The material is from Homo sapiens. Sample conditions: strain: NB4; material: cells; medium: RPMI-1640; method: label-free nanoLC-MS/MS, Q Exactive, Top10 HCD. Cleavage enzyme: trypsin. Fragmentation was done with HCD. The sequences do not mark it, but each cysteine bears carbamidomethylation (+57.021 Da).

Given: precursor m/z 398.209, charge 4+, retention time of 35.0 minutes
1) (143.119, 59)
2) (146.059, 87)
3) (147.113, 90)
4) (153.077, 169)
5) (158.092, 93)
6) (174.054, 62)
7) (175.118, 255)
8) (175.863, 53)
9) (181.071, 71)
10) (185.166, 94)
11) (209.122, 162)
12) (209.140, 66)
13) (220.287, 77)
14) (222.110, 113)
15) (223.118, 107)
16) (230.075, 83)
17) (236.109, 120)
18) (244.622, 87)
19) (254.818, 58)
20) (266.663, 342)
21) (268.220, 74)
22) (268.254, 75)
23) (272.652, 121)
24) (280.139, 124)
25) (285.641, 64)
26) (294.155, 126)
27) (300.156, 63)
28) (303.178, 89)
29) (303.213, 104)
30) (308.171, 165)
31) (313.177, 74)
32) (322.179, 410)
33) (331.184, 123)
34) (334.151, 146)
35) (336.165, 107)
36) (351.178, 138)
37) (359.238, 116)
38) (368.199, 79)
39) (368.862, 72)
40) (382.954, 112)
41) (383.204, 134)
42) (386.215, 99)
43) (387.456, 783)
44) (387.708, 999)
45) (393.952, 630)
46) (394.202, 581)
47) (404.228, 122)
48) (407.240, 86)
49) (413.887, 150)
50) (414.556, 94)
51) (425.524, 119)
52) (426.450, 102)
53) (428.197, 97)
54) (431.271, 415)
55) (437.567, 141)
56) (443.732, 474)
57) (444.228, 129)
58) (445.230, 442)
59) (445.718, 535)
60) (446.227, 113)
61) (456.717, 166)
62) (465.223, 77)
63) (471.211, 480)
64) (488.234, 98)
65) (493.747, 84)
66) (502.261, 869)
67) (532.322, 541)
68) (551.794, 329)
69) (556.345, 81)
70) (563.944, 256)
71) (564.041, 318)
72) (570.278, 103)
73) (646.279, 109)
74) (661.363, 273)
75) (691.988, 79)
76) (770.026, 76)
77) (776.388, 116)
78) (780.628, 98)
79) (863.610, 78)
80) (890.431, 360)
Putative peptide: [Carbamyl]-HVAHVLNDETQRK 99%
Formula: C66H108N24O22
Explained intensity: 49%
Cleavages seen: 12 of 12
Protein's organism: Homo sapiens
Order not shown by the fragments: none
Peak assignments:
mz,ion
147.113,y1 +K
303.213,y2 +R
431.271,y3 +Q
532.322,y4 +T
266.663,y4++
661.363,y5 +E
331.184,y5++
776.388,y6 +D
890.431,y7 +N
445.718,y7++
502.261,y8++ +L
551.794,y9++ +V
368.199,y9+++
413.887,y10+++ +H
437.567,y11+++ +A
181.071,b1 +[Carbamyl]-H
280.139,b2 +V
351.178,b3 +A
488.234,b4 +H
244.622,b4++
294.155,b5++ +V
322.179,y5-H2O++
493.747,y8-NH3++
456.717,b8-NH3++
153.077,a1
393.952,p-NH3++++
230.075,internal ND
308.171,internal VAH
386.215,internal TQR
407.240,internal VAHV
394.202,p-NH3++++ isotope